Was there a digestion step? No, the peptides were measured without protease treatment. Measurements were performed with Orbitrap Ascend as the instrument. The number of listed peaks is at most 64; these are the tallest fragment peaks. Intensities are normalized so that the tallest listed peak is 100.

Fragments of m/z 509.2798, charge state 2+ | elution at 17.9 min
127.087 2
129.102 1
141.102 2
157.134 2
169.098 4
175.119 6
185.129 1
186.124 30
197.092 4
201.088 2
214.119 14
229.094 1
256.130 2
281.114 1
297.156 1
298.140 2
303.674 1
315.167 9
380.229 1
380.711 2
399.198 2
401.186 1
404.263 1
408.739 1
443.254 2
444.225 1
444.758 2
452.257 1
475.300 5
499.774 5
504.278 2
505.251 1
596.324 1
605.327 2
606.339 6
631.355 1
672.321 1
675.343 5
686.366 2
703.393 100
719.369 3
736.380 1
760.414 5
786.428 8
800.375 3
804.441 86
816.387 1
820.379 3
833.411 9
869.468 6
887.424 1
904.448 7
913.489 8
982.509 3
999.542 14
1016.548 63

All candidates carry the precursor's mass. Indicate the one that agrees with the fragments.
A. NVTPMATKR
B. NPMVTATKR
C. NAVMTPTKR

Selected: A, NVTPMATKR.

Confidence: firm
Matched peaks:
- y6, 703.393
- y7, 804.441
- a2, 186.124
- b2, 214.119
- b3, 315.167
- y7-H2O, 786.428
- y1, 175.119
- y5, 606.339
- y4, 475.300
- b2-NH3, 197.092
- b3-NH3, 298.140
- y6-NH3, 686.366
- y8-H2O(2+), 443.254
- y8(2+), 452.257
- b3-H2O, 297.156
- y3, 404.263
- int. TPMA, 401.186
- y5(2+), 303.674